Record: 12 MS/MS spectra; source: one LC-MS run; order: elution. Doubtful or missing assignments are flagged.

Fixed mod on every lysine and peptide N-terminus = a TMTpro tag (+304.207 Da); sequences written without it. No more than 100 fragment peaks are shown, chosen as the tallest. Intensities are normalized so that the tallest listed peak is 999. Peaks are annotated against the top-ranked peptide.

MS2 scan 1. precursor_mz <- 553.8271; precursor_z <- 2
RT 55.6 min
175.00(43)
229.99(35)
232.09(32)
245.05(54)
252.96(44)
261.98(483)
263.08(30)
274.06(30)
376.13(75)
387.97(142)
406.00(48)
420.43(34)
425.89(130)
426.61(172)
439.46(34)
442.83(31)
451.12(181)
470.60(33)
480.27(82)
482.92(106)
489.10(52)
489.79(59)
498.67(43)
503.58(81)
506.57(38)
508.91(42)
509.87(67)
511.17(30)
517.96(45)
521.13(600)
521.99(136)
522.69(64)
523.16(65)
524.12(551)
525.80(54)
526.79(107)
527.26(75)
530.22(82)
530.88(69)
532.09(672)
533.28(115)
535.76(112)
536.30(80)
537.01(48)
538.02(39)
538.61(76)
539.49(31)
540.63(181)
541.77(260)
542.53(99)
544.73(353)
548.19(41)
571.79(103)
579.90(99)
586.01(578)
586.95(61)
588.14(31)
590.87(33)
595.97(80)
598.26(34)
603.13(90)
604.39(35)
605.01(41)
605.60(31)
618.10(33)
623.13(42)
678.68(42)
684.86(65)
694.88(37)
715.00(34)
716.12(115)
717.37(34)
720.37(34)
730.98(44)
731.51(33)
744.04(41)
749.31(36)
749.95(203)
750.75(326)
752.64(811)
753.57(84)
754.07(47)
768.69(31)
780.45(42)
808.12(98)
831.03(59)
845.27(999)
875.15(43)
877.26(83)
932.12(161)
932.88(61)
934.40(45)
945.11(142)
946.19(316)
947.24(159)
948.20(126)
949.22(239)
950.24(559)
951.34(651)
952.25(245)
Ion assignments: 175.00 y1 +R | 261.98 y2 +S | 618.10 y5 +QEV | 376.13 b1 +A | 489.10 b2 +I | 845.27 b5 +QEV | 544.73 p-H2O(2+)
Rank 1: AIQEVSR, 65%; else VNDLVSR, 15%; else none of these, 20%

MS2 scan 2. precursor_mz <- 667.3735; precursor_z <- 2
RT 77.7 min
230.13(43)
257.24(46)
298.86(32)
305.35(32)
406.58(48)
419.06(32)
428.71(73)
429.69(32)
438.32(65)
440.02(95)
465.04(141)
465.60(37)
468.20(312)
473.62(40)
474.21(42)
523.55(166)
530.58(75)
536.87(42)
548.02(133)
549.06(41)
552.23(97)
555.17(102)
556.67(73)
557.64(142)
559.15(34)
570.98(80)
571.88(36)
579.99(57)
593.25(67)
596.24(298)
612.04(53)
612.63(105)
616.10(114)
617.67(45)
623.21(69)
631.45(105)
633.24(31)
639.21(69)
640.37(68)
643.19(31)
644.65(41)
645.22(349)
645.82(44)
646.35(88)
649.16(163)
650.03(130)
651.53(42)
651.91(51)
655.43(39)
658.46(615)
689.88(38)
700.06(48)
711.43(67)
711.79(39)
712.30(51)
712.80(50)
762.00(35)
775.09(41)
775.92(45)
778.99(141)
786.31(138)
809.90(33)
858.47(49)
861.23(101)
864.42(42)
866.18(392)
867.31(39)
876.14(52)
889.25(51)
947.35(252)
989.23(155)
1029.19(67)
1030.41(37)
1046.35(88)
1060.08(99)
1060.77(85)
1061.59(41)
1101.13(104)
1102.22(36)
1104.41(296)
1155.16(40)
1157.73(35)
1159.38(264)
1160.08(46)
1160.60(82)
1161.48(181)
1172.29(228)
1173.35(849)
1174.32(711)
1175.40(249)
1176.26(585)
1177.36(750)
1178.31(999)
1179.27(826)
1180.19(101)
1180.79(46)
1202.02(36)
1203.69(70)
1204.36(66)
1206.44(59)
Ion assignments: 559.15 y5 | 616.10 y6 +G | 778.99 y7 +Y | 866.18 y8 +S | 468.20 b1 +Y | 555.17 b2 +S | 775.09 b4 +YG | 876.14 b5 +T | 947.35 b6 +A | 1159.38 b8 +IV | 700.06 b3-H2O | 440.02 a1 | 658.46 p-H2O(2+) | 867.31 y8 M+1
Rank 1: YSYGTAIVR, 99%
Mass error: -2.8 ppm | Residues whose order the peaks leave open: I7-V8

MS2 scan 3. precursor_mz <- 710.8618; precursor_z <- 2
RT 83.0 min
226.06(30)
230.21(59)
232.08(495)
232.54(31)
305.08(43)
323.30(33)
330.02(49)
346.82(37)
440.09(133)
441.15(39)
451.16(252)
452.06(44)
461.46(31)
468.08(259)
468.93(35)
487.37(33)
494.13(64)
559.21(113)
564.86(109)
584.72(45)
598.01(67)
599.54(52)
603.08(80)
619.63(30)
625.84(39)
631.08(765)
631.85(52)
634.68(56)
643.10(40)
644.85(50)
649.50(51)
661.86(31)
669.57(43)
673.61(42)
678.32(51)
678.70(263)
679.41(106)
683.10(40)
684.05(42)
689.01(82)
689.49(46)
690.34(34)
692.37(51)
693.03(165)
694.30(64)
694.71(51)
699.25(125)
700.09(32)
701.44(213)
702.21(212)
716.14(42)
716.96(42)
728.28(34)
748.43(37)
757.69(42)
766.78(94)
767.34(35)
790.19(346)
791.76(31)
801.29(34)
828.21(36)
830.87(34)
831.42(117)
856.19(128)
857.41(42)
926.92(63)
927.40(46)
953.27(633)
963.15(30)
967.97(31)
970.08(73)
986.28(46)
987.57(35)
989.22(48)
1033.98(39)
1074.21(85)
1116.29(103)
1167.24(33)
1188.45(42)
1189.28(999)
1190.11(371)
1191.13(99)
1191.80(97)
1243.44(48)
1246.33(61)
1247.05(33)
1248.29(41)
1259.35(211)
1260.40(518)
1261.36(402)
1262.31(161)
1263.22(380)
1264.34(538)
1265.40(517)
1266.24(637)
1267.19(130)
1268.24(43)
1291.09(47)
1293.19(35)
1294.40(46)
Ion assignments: 232.08 y2 +GR | 494.13 y4 +FD | 564.86 y5 +A | 693.03 y6 +Q | 790.19 y7 +P | 953.27 y8 +Y | 468.08 b1 +Y | 631.08 b2 +Y | 728.28 b3 +P | 856.19 b4 +Q | 927.40 b5 +A | 1074.21 b6 +F | 1189.28 b7 +D | 1246.33 b8 +G | 330.02 y3-NH3 | 440.09 a1 | 603.08 a2 | 701.44 p-H2O(2+) | 468.93 b1 M+1 | 1190.11 b7 M+1
Rank 1: YYPQAFDGR, 99%
Mass error: -1.2 ppm | Species: Bacillus phage | Residues whose order the peaks leave open: none

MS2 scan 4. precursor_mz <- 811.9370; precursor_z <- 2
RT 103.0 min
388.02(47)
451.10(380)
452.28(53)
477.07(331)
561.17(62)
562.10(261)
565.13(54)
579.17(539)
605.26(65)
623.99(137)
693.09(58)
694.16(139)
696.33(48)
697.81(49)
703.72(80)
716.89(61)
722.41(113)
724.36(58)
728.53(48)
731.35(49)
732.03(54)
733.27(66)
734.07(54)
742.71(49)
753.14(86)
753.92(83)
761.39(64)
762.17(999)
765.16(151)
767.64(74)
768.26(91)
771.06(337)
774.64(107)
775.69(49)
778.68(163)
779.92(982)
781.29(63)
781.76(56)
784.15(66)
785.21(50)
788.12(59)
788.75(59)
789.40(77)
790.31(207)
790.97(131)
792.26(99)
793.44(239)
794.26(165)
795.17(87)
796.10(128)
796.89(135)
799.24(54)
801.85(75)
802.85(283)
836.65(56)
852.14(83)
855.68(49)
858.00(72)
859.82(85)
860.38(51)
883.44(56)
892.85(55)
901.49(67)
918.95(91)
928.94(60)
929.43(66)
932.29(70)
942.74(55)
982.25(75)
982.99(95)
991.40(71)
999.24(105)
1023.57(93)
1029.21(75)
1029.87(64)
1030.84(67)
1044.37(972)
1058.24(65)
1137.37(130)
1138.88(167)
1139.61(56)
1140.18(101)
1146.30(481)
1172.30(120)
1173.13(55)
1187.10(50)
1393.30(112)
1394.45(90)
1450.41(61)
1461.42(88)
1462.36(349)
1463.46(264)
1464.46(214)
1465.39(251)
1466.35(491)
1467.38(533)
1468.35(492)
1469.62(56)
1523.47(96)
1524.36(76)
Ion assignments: 451.10 y1 +K | 579.17 y2 +Q | 694.16 y3 +D | 765.16 y4 +A | 852.14 y5 +S | 999.24 y6 +F | 1146.30 y7 +F | 477.07 b2 +GD | 623.99 b3 +F | 771.06 b4 +F | 929.43 b6 +SA | 1044.37 b7 +D | 1172.30 b8 +Q | 561.17 y2-H2O | 562.10 y2-NH3 | 982.25 y6-NH3 | 753.14 b4-H2O | 802.85 p-H2O(2+) | 452.28 y1 M+1 | 1173.13 b8 M+1
Rank 1: GDFFSADQK, 99%
Mass error: -0.2 ppm | Residues whose order the peaks leave open: G1-D2

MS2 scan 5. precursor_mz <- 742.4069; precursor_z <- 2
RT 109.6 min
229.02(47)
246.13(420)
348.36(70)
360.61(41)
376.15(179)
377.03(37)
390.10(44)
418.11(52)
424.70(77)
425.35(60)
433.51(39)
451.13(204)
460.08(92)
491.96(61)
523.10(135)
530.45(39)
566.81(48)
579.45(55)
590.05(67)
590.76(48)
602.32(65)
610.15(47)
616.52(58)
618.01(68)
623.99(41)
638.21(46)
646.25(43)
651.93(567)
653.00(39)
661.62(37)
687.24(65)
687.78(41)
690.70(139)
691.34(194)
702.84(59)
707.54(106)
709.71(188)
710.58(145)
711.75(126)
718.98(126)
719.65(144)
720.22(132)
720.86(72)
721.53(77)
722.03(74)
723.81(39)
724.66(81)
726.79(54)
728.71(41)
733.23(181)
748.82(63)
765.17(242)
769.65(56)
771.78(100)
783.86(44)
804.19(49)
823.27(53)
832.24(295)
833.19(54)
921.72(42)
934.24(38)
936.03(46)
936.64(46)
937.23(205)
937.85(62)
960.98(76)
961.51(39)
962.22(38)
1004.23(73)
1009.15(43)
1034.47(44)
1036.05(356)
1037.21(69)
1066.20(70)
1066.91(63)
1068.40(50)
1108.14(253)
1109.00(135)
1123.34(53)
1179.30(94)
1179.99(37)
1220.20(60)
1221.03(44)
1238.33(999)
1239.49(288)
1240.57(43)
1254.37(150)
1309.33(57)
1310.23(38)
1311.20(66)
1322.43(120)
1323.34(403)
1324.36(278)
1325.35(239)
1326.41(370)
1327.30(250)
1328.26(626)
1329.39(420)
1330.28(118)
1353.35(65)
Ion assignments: 246.13 y2 +AR | 618.01 y6 | 718.98 y7 +T | 832.24 y8 +I | 1108.14 y10 +FE | 376.15 b1 +A | 523.10 b2 +F | 651.93 b3 +E | 765.17 b4 +I | 937.23 b6 +TA | 1123.34 b8 +VS | 1238.33 b9 +D | 1309.33 b10 +A | 623.99 a3 | 733.23 p-H2O(2+) | 377.03 b1 M+1 | 653.00 b3 M+1 | 833.19 y8 M+1 | 1109.00 y10 M+1 | 1239.49 b9 M+1 | 1310.23 b10 M+1
Rank 1: AFEITAVSDAR, 99%
Mass error: -0.7 ppm | Residues whose order the peaks leave open: V7-S8

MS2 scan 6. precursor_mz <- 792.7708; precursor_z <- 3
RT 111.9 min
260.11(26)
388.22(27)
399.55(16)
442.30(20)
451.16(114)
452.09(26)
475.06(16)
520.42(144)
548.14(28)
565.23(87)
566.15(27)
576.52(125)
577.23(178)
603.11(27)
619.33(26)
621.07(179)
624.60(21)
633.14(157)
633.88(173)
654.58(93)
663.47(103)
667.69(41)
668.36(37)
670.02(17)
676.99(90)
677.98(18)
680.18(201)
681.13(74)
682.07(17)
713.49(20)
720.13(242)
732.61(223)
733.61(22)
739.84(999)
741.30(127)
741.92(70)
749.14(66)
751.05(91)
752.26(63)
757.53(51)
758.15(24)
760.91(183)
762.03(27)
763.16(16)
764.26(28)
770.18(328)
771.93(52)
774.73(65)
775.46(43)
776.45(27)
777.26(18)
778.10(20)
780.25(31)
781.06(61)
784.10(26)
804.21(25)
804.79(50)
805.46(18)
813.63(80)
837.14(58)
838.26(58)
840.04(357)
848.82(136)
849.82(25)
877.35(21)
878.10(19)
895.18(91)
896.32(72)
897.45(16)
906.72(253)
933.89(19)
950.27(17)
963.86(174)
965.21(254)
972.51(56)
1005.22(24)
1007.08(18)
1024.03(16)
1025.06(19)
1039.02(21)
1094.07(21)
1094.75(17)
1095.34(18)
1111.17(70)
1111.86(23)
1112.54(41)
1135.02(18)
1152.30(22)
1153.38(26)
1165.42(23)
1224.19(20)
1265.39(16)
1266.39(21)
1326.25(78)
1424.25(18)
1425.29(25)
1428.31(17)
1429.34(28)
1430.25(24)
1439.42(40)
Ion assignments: 451.16 y1 +K | 565.23 y2 +N | 680.18 y3 +D | 838.26 y5 +SA | 895.18 y6 +G | 520.42 b6(2+) | 577.23 b7(2+) +I | 633.14 b8(2+) +I | 676.99 b9(2+) +S | 741.30 b10(2+) +E | 770.18 b11(2+) +G | 848.82 b13(2+) +SA | 906.72 b14(2+) +D | 963.86 b15(2+) +N | 548.14 y2-NH3 | 877.35 y6-H2O | 780.25 b4-H2O | 760.91 b11-H2O(2+) | 840.04 b13-H2O(2+) | 452.09 y1 M+1 | 566.15 y2 M+1 | 681.13 y3 M+1
Rank 1: HIDQLQIISEGSADNK, 99%
Mass error: -1.5 ppm | Residues whose order the peaks leave open: H1-Q6, S12-A13

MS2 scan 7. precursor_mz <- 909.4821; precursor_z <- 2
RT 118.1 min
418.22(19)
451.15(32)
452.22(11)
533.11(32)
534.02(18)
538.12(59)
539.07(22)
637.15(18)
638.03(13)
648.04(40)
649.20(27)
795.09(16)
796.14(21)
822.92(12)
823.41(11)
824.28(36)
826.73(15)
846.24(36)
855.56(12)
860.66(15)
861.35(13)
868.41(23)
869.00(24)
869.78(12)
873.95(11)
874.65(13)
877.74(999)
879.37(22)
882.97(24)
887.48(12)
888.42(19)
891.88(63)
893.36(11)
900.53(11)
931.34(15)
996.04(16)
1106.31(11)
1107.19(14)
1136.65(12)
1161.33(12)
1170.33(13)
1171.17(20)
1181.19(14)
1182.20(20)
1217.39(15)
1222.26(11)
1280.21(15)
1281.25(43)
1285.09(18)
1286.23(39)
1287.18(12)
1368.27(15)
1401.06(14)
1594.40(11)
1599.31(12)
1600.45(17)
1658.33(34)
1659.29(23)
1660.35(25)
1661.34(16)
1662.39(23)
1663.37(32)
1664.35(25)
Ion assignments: 451.15 y1 +K | 538.12 y2 +S | 533.11 b2 +LD | 648.04 b3 +D | 452.22 y1 M+1 | 539.07 y2 M+1
Rank 1: LDDM[Oxidation]AEWVSK, 90%
Mass error: -1.6 ppm | Residues whose order the peaks leave open: L1-D2, M4-V8

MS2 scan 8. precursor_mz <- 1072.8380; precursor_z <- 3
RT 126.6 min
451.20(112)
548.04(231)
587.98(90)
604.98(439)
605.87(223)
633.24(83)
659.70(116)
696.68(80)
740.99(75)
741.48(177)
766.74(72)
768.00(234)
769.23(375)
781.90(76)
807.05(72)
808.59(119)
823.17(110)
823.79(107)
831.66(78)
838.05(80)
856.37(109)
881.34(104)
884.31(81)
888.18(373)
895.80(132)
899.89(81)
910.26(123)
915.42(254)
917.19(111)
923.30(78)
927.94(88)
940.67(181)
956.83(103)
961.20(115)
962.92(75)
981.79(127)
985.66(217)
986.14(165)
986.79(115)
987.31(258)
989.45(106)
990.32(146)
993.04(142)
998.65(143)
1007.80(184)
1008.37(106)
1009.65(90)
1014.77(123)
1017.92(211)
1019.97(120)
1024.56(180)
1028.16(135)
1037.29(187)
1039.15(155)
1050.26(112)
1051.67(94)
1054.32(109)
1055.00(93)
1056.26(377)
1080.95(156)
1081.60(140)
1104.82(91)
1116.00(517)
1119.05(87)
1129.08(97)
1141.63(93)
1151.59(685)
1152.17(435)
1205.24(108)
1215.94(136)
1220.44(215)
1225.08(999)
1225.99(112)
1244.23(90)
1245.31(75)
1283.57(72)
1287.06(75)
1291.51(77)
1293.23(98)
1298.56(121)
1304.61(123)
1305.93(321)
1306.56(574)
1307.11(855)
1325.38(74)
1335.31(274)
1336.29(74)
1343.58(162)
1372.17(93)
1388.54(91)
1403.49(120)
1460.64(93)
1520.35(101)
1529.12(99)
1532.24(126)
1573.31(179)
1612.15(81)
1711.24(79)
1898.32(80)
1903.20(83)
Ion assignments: 451.20 y1 +K | 548.04 y2 +P | 604.98 y3 +G | 768.00 y4 +Y | 915.42 y5 +F | 986.14 y6 +A | 659.70 b9(2+) | 740.99 b10(2+) +Y | 923.30 b13(2+) +YEA | 987.31 b14(2+) +E | 1116.00 b17(2+) +GEA | 1151.59 b18(2+) +A | 1306.56 b20(2+) +FY | 1335.31 b21(2+) +G | 1215.94 b19-H2O(2+) | 1225.08 b19(2+) or y19(2+) | 605.87 y3 M+1
Rank 1: EAM[Oxidation]DEIGHDYYEAEGEAAFYGPK, 99%
Mass error: +1.0 ppm | Residues whose order the peaks leave open: E1-D9, Y11-A13, G15-A17

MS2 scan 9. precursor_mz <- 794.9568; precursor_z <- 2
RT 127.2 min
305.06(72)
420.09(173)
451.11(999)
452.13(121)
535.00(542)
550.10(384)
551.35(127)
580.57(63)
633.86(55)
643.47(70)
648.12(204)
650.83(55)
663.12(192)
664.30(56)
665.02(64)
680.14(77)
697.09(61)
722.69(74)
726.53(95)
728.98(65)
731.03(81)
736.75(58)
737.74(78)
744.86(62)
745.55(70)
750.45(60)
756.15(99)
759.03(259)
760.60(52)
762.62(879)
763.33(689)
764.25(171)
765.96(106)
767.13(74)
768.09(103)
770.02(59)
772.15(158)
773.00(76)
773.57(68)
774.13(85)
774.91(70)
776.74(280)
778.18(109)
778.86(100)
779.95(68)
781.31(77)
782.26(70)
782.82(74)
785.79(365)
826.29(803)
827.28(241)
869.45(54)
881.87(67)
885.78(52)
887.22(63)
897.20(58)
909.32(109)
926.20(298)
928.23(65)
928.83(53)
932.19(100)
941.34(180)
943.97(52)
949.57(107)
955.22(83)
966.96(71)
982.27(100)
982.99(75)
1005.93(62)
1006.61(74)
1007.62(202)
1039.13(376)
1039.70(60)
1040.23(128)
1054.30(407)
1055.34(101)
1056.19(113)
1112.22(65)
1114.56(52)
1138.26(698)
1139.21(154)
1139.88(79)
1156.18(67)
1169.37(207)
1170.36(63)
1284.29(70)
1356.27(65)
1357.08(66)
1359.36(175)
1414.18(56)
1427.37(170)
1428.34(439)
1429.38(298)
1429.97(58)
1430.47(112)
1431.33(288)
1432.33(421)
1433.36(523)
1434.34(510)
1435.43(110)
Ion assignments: 451.11 y1 +K | 550.10 y2 +V | 663.12 y3 +L | 826.29 y4 +Y | 941.34 y5 +D | 1054.30 y6 +I | 1169.37 y7 +D | 420.09 b1 +D | 535.00 b2 +D | 648.12 b3 +I | 763.33 b4 +D | 926.20 b5 +Y | 1138.26 b7 +LV | 785.79 p-H2O(2+) | 452.13 y1 M+1 | 664.30 y3 M+1 | 764.25 b4 M+1 | 827.28 y4 M+1 | 1055.34 y6 M+1 | 1139.21 b7 M+1 | 1170.36 y7 M+1
Rank 1: DDIDYLVK, 99%
Mass error: -0.9 ppm | Residues whose order the peaks leave open: none

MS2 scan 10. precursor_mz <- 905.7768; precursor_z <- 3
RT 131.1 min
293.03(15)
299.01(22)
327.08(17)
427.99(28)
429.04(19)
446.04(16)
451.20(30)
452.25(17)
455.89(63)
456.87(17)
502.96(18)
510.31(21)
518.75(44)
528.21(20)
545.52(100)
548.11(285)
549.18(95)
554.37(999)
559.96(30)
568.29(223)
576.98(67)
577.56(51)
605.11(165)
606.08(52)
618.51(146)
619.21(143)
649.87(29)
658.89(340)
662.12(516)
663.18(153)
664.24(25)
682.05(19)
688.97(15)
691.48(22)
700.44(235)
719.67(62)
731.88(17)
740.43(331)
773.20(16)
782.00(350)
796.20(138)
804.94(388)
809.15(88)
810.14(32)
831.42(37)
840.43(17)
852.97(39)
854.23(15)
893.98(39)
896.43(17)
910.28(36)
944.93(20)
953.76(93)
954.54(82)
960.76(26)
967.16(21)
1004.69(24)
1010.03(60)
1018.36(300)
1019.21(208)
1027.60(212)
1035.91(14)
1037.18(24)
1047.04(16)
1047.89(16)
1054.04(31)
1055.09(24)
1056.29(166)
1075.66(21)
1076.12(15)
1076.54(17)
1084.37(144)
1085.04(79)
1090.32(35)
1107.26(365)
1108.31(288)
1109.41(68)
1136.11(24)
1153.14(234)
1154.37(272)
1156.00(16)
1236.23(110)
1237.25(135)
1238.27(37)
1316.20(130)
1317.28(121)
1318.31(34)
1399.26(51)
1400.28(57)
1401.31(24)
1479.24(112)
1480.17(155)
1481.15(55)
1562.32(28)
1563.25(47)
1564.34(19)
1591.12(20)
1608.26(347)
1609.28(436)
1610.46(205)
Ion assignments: 451.20 y1 +K | 548.11 y2 +P | 605.11 y3 +G | 662.12 y4 +G | 809.15 y5 +F | 1107.26 y8 +PNS | 554.37 y8(2+) | 1236.23 y9 +E | 618.51 y9(2+) | 700.44 y10(2+) +Y | 782.00 y11(2+) +Y | 831.42 y12(2+) +V | 796.20 b4 | 967.16 b7 +GGG | 1054.04 b8 +S | 1153.14 b9 +V | 1316.20 b10 +Y | 658.89 b10(2+) | 1479.24 b11 +Y | 740.43 b11(2+) | 1608.26 b12 +E | 804.94 b12(2+) | 953.76 b15(2+) +PNS | 1027.60 b16(2+) +F | 1056.29 b17(2+) +G | 1084.37 b18(2+) +G | 1090.32 y8-NH3 | 1037.18 b8-NH3 | 1018.36 b16-H2O(2+) | 549.18 y2 M+1 | 606.08 y3 M+1 | 663.18 y4 M+1 | 810.14 y5 M+1 | 1055.09 b8 M+1 | 1108.31 y8 M+1 | 1317.28 b10 M+1
Rank 1: FDDNGGGSVYYEPNSFGGPK, 99%
Mass error: -0.9 ppm | Residues whose order the peaks leave open: F1-N4, P13-S15

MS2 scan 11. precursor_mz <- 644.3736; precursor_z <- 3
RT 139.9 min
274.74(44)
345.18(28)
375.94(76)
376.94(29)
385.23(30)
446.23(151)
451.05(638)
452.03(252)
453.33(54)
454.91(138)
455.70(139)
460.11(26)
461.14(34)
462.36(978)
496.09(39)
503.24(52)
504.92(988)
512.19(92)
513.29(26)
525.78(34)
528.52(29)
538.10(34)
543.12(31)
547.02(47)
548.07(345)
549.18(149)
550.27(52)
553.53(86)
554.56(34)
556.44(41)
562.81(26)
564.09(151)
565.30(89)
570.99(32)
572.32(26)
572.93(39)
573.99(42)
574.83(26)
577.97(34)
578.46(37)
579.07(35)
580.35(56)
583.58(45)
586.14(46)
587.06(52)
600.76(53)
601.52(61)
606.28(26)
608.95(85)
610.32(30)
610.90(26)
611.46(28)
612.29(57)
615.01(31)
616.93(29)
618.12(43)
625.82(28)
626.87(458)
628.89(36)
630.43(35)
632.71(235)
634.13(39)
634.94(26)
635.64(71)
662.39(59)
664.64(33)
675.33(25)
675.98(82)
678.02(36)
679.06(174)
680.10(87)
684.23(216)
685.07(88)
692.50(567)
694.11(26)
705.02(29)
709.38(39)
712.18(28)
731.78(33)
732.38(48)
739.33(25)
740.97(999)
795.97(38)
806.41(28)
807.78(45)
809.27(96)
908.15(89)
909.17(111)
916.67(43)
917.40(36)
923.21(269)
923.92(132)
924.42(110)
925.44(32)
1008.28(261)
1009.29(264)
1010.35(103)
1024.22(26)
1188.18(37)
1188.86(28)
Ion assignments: 451.05 y1 +K | 548.07 y2 +P | 923.21 y5 +PDY | 462.36 y5(2+) | 512.19 y6(2+) +V | 909.17 b5 | 454.91 b5(2+) | 1008.28 b6 +V | 504.92 b6(2+) | 553.53 b7(2+) +P | 692.50 b9(2+) +DY | 740.97 b10(2+) +P | 809.27 y4-NH3 | 446.23 b5-H2O(2+) | 452.03 y1 M+1 | 549.18 y2 M+1
Rank 1: QYVTIVPDYPK, 75%; else none of these, 25%

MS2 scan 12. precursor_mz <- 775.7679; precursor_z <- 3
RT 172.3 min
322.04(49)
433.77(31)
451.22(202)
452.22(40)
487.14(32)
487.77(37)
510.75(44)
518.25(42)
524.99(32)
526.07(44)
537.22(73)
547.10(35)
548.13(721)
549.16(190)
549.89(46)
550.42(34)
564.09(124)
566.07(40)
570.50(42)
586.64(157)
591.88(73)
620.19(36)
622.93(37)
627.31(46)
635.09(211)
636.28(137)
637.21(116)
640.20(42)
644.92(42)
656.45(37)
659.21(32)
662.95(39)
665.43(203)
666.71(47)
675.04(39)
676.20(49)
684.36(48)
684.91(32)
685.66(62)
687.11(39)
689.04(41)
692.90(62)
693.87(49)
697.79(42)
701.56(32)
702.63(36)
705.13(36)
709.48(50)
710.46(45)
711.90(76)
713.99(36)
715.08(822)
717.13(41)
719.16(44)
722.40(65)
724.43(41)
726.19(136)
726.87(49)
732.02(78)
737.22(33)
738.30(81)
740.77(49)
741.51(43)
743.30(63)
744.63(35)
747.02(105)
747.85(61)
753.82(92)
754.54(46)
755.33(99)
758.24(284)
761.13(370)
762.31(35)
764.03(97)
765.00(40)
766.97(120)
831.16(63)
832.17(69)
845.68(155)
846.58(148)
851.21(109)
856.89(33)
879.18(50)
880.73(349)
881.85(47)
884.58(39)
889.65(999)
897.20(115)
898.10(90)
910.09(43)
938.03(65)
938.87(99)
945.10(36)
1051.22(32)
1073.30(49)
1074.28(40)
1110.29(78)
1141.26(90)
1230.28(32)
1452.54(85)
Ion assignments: 451.22 y1 +K | 548.13 y2 +P | 635.09 y3 +S | 897.20 y5 +DF | 831.16 b5 | 1073.30 b7 +LE | 665.43 b10(2+) +QAG | 715.08 b11(2+) +V | 845.68 b13(2+) +DF | 889.65 b14(2+) +S | 880.73 b14-H2O(2+) | 452.22 y1 M+1 | 549.16 y2 M+1 | 1074.28 b7 M+1
Rank 1: LDGLQLEQAGVDFSPK, 90%
Mass error: -2.3 ppm | Residues whose order the peaks leave open: L1-Q5, L6-E7, Q8-G10, D12-F13

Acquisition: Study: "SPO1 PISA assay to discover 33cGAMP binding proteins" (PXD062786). Sample origin: Bacillus phage SPO1. The sample: material: phage-infected cell lysate; extract: soluble protein after heat treatment (PISA); multiplexed conditions: buffer control, 3′3′-cGAMP 200 µM, 3′3′-cGG 200 µM; heat gradient 48–58 °C. Proteolysis: trypsin. Mass spectrometer: Orbitrap Eclipse. Fragmentation method: CID. Expect fragment mass errors of up to 0.5 m/z.